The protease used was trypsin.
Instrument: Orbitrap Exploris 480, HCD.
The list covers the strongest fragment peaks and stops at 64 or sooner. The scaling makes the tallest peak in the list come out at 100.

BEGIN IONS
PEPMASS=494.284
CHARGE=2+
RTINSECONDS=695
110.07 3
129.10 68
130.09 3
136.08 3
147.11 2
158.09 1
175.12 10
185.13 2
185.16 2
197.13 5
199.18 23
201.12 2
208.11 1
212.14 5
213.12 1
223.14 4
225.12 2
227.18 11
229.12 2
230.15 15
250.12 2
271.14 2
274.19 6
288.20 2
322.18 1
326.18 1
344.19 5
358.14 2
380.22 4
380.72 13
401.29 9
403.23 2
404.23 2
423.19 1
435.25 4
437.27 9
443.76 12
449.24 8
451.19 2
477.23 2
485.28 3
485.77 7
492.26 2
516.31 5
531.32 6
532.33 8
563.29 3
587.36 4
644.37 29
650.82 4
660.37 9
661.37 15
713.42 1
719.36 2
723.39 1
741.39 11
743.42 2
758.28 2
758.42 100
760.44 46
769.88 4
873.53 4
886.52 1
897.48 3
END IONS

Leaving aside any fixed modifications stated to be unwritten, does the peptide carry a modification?
Nope.

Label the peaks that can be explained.
- y1 +R, 175.12
- y2 +I, 288.20
- y3 +I, 401.29
- y4 +D, 516.31
- y6 +GA, 644.37
- y7 +N, 758.42
- y8 +K, 886.52
- y8++, 443.76
- b2 +TK, 230.15
- b3 +N, 344.19
- y1-NH3, 158.09
- y7-NH3, 741.39
- y8-NH3++, 435.25
- b2-H2O, 212.14
- b2-NH3, 213.12
- b3-H2O, 326.18
- p-H2O++, 485.28
- p-NH3++, 485.77
- internal II-CO, 199.18
- internal DI-CO, 201.12
- internal II, 227.18
- internal DI, 229.12
- internal NGAD, 358.14

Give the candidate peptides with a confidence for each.
TKNGADIIR (confidence 99%)

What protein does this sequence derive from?
Large ribosomal subunit protein bL34 (rpmH, B2URJ7), residues 25 to 33.

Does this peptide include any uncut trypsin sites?
The sequence shows 1: after K2.

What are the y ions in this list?
y1, y2, y3, y4, y6, y7 and y8.

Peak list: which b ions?
b2 and b3.